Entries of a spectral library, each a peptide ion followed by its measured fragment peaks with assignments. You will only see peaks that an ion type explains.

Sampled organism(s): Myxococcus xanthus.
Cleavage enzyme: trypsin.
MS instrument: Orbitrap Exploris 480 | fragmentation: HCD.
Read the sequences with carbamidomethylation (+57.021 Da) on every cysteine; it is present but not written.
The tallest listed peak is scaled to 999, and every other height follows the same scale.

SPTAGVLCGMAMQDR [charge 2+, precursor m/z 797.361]
<peaks>
	268.1292: 157 b3-H2O
	286.1390: 163 b3
	290.1461: 47 y2
	327.1668: 40 internal PTAG
	329.1829: 143 a4
	339.1651: 179 b4-H2O
	357.1759: 113 b4
	396.1870: 106 b5-H2O
	414.1969: 198 b5
	418.2022: 42 y3
	426.2315: 58 internal PTAGV
	485.2730: 214 a6
	495.2535: 100 b6-H2O
	513.2657: 278 b6
	549.2437: 80 y4
	598.3583: 41 a7
	608.3398: 46 b7-H2O
	620.2806: 150 y5
	626.3517: 111 b7
	696.3115: 58 y13-H2O++
	751.3203: 76 y6
	753.8442: 110 y14++
	786.3772: 35 b8
	808.3409: 465 y7
	968.3728: 794 y8
	1081.4576: 999 y9
	1180.5260: 216 y10
	1237.5465: 692 y11
	1308.5873: 310 y12
	1409.6378: 258 y13
</peaks>
Est. probability: 99%

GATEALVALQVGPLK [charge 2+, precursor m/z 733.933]
<peaks>
	268.1660: 143 internal GPL
	284.1253: 85 internal ATE-H2O
	302.1352: 200 internal ATE
	341.1439: 158 b4-H2O
	357.2514: 268 y3
	359.1584: 70 b4
	402.1992: 66 a5
	412.1846: 258 b5-H2O
	414.2728: 496 y4
	430.1924: 250 b5
	513.3438: 225 y5
	525.2661: 232 b6-H2O
	543.2775: 216 b6
	641.3990: 229 y6
	642.3529: 99 b7
	713.3854: 144 b8
	754.4834: 428 y7
	825.5208: 999 y8
	924.5886: 975 y9
	1037.6775: 618 y10
	1108.7172: 340 y11
	1237.7687: 78 y12
</peaks>
Est. probability: 99%

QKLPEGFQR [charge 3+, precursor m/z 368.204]
<peaks>
	286.1504: 211 y2-NH3
	303.1778: 450 y2
	353.2180: 495 b3-NH3
	362.5353: 182 prec-NH3+++
	450.2486: 312 y3
	507.2695: 999 y4
	578.3325: 462 b5-H2O
	618.3022: 306 y5-H2O
	636.3156: 235 y5
	733.3601: 433 y6
</peaks>
Est. probability: 99%

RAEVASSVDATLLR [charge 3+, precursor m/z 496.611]
<peaks>
	271.1764: 61 y2-NH3
	288.2031: 65 y2
	298.6612: 67 b6-H2O++
	342.1772: 69 b7-H2O++
	357.1878: 98 b3
	456.2566: 284 b4
	502.3365: 277 y4
	527.2958: 261 b5
	573.3714: 377 y5
	596.3123: 149 b6-H2O
	614.3218: 144 b6
	670.3826: 93 y6-H2O
	673.3630: 131 a7
	683.3468: 432 b7-H2O
	688.3992: 999 y6
	701.3574: 444 b7
	787.4695: 99 y7
	874.5013: 71 y8
	915.4584: 94 b9
</peaks>
Est. probability: 99%